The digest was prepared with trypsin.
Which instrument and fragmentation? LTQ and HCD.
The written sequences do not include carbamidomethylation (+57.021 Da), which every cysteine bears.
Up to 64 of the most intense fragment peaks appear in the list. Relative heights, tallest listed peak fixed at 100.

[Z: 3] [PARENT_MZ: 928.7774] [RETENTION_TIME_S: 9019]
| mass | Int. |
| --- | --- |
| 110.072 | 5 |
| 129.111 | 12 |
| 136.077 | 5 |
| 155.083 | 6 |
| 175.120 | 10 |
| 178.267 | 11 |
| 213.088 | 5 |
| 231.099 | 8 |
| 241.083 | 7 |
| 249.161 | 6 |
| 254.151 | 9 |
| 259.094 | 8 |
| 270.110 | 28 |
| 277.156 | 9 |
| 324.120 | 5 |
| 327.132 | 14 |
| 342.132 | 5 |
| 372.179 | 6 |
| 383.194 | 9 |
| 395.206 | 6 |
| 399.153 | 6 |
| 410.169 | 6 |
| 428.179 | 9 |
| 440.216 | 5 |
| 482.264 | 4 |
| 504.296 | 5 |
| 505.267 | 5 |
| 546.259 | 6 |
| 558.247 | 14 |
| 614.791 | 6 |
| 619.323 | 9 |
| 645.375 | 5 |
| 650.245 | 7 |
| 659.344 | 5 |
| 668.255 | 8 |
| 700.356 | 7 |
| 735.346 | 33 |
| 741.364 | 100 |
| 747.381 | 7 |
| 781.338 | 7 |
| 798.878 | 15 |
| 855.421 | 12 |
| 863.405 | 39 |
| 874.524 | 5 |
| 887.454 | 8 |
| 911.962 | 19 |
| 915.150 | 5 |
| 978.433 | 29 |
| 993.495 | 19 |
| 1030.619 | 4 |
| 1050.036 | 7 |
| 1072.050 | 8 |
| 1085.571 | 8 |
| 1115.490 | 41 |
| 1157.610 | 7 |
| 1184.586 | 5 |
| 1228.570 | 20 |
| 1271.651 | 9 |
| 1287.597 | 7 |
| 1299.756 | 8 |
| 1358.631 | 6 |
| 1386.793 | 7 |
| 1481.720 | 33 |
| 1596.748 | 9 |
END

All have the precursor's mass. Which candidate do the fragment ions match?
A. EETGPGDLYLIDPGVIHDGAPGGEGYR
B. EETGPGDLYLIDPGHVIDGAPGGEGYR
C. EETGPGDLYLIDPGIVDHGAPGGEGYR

A, sequence EETGPGDLYLIDPGVIHDGAPGGEGYR. Matched fragment ions of the b and y series: 19 for A, 16 for B and 16 for C.

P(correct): 0.99
Labelled peaks: [(110.072, "H immonium"), (136.077, "Y immonium"), (155.083, "internal GP"), (175.120, "y1"), (213.088, "internal DP"), (231.099, "a2"), (241.083, "b2-H2O"), (249.161, "internal LY-CO"), (254.151, "internal PGV"), (259.094, "b2"), (270.110, "internal PGD"), (277.156, "internal LY"), (327.132, "internal GPGD"), (342.132, "b3-H2O"), (383.194, "internal PGDL"), (395.206, "y3"), (399.153, "b4-H2O"), (504.296, "internal PGVIH"), (505.267, "internal DLYL"), (546.259, "internal PGDLY"), (558.247, "y11 2+"), (614.791, "y12 2+"), (619.323, "internal PGVIHD"), (659.344, "internal PGDLYL"), (668.255, "b7-H2O"), (735.346, "y7"), (741.364, "y15 2+"), (781.338, "b8-H2O"), (798.878, "y16 2+"), (855.421, "y17 2+"), (863.405, "y9"), (911.962, "y18 2+"), (978.433, "y10"), (993.495, "y19 2+"), (1050.036, "y20 2+"), (1115.490, "y11"), (1184.586, "y23 2+"), (1228.570, "y12"), (1481.720, "y15"), (1596.748, "y16")]